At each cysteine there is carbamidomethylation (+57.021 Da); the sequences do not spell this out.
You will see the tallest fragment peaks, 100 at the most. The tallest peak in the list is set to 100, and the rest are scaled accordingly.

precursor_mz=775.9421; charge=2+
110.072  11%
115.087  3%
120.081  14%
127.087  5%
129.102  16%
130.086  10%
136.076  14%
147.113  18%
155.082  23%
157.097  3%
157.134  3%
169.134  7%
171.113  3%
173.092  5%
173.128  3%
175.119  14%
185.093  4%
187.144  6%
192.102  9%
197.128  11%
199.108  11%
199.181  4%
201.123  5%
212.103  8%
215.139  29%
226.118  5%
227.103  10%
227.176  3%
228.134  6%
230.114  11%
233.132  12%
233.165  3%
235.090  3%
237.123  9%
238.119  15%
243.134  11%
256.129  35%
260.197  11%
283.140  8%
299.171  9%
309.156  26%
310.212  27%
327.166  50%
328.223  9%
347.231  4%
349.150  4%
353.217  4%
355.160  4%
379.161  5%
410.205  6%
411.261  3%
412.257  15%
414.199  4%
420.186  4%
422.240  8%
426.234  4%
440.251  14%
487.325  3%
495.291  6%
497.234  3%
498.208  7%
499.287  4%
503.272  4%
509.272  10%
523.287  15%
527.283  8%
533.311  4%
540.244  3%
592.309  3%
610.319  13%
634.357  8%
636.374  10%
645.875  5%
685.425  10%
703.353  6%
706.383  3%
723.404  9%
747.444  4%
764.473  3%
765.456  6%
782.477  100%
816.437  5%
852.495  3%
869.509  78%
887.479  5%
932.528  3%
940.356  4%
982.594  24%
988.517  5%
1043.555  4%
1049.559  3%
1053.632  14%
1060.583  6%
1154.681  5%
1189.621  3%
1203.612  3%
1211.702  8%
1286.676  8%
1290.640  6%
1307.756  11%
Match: LEPGTAISPPTNIIK
Certainty: 0.99
Calculated monoisotopic mass: 1549.8716 Da
Precursor mass error: -1.2 ppm
Share of listed intensity explained: 51%
Source protein: Intermembrane lipid transfer protein VPS13B isoform X1 (LOC118268317, A0A9R0F2I5)
Taxon: Spodoptera frugiperda
Measured neutral mass: 1549.870 Da
Explained peaks: 129.102 [y(1)-H2O]; 130.086 [y(1)-NH3]; 147.113 [y(1)]; 212.103 [int GTA-H2O]; 215.139 [a(2)]; 230.114 [int GTA]; 238.119 [int PGT-H2O]; 243.134 [b(2)]; 256.129 [int PGT]; 260.197 [y(2)]; 327.166 [int PGTA]; 410.205 [int PPTN]; 426.234 [int PTNI]; 440.251 [int PGTAI]; 487.325 [y(4)]; 523.287 [int PPTNI]; 527.283 [int PGTAIS]; 636.374 [int PPTNII]; 645.875 [y(13)-H2O^2]; 685.425 [y(6)]; 764.473 [y(7)-H2O]; 765.456 [y(7)-NH3]; 782.477 [y(7)]; 869.509 [y(8)]; 982.594 [y(9)]; 1053.632 [y(10)]; 1154.681 [y(11)]; 1211.702 [y(12)]

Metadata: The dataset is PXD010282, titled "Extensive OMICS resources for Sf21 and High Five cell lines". The study covers Spodoptera frugiperda and Trichoplusia ni. The sample: strain: Sf21; material: cells; extract: tryptic peptides, high pH reversed-phase prefractionated; method: MaxQuant Andromeda peak list, HCD FTMS. Proteins were proteolysed with trypsin. Multiply charged fragments may be listed at their singly charged m/z, since the data were charge-deconvoluted.